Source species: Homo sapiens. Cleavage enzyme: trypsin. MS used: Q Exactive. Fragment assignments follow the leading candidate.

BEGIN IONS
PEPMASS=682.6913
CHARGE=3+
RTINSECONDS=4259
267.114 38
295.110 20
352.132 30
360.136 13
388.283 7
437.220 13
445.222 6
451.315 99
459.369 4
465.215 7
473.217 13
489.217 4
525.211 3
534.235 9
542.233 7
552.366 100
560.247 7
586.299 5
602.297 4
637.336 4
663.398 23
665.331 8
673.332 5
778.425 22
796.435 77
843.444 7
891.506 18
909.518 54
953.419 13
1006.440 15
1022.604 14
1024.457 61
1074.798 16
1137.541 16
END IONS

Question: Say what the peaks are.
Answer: 267.114 = a2+, 295.110 = b2+, 352.132 = b3+, 437.220 = a4+, 451.315 = y1+, 465.215 = b4+, 473.217 = internal LC[Carbamidomethyl]QA, 534.235 = b5-H2O+, 552.366 = y2+, 637.336 = a6+, 663.398 = y3-H2O+, 665.331 = b6+, 778.425 = y4-H2O+, 796.435 = y4+, 891.506 = y5-H2O+, 909.518 = y5+, 953.419 = b8+, 1006.440 = b9-H2O+, 1022.604 = y6+, 1024.457 = b9+, 1137.541 = b10+

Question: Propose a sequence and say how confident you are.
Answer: MYGISLC[Carbamidomethyl]QAILDETK[TMTpro]
Conf.: 99%
Alternative assignments: n/a

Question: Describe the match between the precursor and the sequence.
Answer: A theoretical m/z of 682.6905 puts the error at +1.1 ppm.

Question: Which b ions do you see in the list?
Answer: b2, b3, b4, b6, b8, b9 and b10.

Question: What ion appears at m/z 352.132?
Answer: The m/z 352.132 peak is b3+, meaning the first 3 residues (MYG), charge 1+.